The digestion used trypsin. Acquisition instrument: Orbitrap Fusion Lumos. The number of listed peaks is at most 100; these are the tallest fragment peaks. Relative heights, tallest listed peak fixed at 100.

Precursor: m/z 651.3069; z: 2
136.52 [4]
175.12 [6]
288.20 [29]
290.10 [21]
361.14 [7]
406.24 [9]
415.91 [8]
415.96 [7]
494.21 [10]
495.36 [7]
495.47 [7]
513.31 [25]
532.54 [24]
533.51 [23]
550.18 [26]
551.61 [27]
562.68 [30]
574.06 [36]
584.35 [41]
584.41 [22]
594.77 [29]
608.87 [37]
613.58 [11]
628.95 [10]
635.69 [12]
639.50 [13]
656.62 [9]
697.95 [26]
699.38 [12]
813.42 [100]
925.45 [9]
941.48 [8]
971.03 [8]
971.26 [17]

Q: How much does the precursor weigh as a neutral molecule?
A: Using (m/z − 1.00728) × 2, the mass is 1300.599 Da.

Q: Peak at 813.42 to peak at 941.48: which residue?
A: Spacing 128.06 -> glutamine (Q), residue mass 128.06.

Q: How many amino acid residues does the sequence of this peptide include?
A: Residues: 13.

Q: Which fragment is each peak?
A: y8 (813.42) | y5 (584.35) | y4 (513.31) | b3 (290.10) | y6 (699.38) | y9 (941.48) | b4 (361.14) | y1 (175.12)

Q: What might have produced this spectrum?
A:
#1 SSDAQGGDAPLQR - confident

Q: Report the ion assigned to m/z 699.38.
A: The peak at m/z 699.38 is y6: the last 6 residues (DAPLQR), charge 1+.

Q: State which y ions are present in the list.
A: y1, y4, y5, y6, y8 and y9.

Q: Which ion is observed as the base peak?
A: m/z 813.42 represents y8, namely the last 8 residues (GGDAPLQR), charge 1+.

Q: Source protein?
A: Uncharacterized protein (SS50377_13009, V6LQT9), residues 312 to 324.